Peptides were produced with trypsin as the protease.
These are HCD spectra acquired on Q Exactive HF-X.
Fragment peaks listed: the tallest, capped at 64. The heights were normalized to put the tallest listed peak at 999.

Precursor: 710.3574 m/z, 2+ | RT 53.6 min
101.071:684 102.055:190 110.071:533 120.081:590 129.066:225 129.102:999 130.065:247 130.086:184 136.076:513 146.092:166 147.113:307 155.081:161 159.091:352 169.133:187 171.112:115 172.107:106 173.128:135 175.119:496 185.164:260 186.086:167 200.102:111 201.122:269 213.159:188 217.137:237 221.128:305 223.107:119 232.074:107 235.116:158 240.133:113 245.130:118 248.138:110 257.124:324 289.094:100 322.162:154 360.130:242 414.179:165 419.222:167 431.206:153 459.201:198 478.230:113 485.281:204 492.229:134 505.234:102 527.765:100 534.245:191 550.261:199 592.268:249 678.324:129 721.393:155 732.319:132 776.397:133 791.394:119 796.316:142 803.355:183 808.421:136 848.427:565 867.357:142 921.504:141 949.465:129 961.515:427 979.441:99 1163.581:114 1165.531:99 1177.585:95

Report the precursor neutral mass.
A neutral mass of 1418.700 Da follows from (m/z − 1.00728) × 2.

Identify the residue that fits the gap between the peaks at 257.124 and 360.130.
The gap comes to 103.006. The residue that fits is cysteine (C), residue mass 103.009.

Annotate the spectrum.
a2	101.071
b2	129.066
y1-H2O	129.102
y1-NH3	130.086
y1	147.113
b3	257.124
internal GQC	289.094
b4	360.130
y4	419.222
a5	431.206
b5	459.201
y5	550.261
y6	678.324
y7	791.394
y8	848.427
y9	961.515
y11	1163.581

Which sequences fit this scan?
  AGQCVIGLQMGTNK | 0.99

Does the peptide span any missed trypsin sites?
Count: 0.

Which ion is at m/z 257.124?
Peak m/z 257.124 -> b3: the first 3 residues (AGQ), charge 1+.

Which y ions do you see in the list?
y1, y4, y5, y6, y7, y8, y9 and y11.